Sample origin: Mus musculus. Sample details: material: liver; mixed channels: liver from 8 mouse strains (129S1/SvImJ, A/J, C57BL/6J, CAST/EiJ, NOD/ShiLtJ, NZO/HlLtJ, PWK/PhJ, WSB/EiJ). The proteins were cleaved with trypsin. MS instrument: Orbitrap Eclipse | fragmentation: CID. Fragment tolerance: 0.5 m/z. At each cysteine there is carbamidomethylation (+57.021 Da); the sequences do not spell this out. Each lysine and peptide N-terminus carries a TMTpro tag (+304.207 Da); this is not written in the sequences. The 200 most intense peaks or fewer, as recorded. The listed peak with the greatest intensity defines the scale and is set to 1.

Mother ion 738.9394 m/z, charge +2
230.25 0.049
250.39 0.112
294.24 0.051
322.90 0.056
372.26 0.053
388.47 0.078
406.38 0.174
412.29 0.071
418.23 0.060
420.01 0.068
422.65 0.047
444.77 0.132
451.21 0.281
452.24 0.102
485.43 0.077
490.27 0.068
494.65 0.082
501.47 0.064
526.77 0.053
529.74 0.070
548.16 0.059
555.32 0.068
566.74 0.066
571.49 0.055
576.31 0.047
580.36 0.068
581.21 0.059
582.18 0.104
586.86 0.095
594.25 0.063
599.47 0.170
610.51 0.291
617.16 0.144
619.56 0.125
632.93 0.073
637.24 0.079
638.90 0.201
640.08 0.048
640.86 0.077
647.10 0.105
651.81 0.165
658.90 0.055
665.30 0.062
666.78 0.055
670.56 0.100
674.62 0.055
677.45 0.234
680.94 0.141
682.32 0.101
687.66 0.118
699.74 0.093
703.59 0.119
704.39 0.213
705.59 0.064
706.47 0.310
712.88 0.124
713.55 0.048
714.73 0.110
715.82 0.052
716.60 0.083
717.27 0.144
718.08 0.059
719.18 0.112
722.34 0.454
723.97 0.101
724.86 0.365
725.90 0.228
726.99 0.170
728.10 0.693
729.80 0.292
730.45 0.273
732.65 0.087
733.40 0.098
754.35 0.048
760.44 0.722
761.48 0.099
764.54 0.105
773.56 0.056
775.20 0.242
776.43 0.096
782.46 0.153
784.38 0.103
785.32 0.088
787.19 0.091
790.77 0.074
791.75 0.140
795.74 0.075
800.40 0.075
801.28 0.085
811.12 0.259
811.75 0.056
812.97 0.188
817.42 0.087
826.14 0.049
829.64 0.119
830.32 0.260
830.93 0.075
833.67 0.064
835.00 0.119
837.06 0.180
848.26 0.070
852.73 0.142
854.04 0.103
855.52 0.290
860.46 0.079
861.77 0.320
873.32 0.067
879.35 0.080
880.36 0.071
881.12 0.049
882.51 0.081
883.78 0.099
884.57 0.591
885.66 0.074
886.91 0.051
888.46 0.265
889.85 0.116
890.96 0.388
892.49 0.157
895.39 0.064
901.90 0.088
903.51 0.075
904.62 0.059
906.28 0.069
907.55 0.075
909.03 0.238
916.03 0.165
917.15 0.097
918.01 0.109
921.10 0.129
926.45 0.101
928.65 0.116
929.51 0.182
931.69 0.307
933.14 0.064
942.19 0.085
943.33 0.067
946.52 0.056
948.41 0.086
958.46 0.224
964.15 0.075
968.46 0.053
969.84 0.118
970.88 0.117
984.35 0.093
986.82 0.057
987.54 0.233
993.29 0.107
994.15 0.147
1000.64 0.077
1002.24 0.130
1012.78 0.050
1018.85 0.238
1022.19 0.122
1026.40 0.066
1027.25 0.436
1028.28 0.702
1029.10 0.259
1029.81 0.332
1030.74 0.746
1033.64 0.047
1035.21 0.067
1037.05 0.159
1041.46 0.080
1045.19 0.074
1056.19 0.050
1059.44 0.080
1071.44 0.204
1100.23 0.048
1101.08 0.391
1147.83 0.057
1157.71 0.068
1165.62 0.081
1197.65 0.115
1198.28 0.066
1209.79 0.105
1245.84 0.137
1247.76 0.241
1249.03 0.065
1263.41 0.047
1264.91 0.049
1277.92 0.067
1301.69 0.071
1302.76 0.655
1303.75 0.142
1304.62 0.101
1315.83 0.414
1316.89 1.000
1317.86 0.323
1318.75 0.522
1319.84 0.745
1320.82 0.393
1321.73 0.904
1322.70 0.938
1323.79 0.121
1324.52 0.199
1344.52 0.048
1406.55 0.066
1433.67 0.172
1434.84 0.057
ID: TLQGALVLSDR
Assignment confidence: 90%
Alternatives: n/a
Theoretical neutral mass: 1475.8632 Da
Share of listed intensity explained: 10%
Bond coverage: 7 of 10
Protein: Thymidine phosphorylase (Tymp, Q99N42)
Protein positions: 440-450
Protein's organism: Mus musculus
Explained peaks:
490.27,y_4
773.56,y_7
830.32,y_8
958.46,y_9
1071.44,y_10
406.38,b_1
704.39,b_4
888.46,b_6
987.54,b_7
1302.76,b_10
501.47,b_2-18
619.56,a_3
729.80,precursor-18^2+
705.59,b_4 13C
1303.75,b_10 13C